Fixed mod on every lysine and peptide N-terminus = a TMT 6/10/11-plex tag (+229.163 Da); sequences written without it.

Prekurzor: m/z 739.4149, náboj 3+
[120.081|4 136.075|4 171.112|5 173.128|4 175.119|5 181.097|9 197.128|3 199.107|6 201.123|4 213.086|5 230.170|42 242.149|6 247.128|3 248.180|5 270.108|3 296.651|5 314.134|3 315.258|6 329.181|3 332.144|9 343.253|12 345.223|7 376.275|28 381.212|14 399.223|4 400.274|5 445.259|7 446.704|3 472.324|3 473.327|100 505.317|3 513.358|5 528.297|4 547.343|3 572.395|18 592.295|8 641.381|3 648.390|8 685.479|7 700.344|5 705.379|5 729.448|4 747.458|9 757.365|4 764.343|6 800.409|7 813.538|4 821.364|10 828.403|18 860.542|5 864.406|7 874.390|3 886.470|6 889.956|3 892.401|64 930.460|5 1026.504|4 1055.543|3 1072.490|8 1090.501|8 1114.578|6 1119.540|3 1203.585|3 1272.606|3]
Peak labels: y1+ 376.275; y2+ 473.327; y3+ 572.395; y4+ 685.479; y5+ 813.538; b3+ 592.295; b5+ 764.343; b6+ 821.364; b7+ 892.401; b9+ 1090.501; b10+ 1203.585; b3-CH4SO+ 528.297; b5-CH4SO+ 700.344; b6-CH4SO+ 757.365; b7-CH4SO+ 828.403; b7-H2O+ 874.390; b9-CH4SO+ 1026.504; b9-H2O+ 1072.490; b11-H2O+ 1272.606; a7+ 864.406; internal-PT-CO 171.112; internal-IS-CO 173.128; internal-PT-H2O 181.097; internal-VP 197.128; internal-PT 199.107; internal-IS 201.123; internal-LQ 242.149; internal-SLQ 329.181; internal-PTIS 399.223; whole tag 230.170
Proposed peptides:
  M(ox)QSGDGAPTISLQLVPK: 0.99
Formula: C91[13C]8H168N22[15N]2O30S; Monoisotopic mass: 2215.2288 Da; Mass error: -2.7 ppm; Cleavages seen: 11 of 16; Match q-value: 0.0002; Protein: Phosphopantothenoylcysteine synthetase, isoform C (Ppcs, E2QD26); Protein's organism: Drosophila melanogaster

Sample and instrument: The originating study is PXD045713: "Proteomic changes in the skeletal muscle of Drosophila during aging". organism=Drosophila melanogaster. Enzyme: trypsin. Peptides were fragmented with HCD and the spectra were recorded on Orbitrap Fusion.